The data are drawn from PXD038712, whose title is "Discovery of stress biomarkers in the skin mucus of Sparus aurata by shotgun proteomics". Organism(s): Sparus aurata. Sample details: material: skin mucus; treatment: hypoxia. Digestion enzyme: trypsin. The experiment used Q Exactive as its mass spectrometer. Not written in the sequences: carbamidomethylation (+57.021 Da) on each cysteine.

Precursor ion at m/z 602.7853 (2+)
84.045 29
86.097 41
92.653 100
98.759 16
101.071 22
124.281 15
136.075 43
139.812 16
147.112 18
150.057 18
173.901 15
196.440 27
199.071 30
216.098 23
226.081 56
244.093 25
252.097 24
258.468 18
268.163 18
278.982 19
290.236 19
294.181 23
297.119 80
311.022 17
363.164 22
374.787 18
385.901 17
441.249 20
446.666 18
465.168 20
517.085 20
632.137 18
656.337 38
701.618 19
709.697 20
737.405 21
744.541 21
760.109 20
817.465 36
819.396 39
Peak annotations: 147.112 = y(1) +K; 294.181 = y(2) +F; 441.249 = y(3) +F; 656.337 = y(5) +SQ; 819.396 = y(6) +Y; 244.093 = b(2) +EN; 226.081 = b(2)-H2O; 297.119 = b(3)-H2O; 216.098 = a(2); 363.164 = int(SQF); 84.045 = Imm-E-H2O; 101.071 = Imm-Q; 136.075 = Imm-Y
Hits:
#1 ENAAYSQFFK	99%
Chemical formula: C56H77N13O17; Error: +0.0 ppm; Explained intensity: 41%; Backbone bonds with an ion: 6 of 9; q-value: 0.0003; Order taken from the database: E1-N2, S6-Q7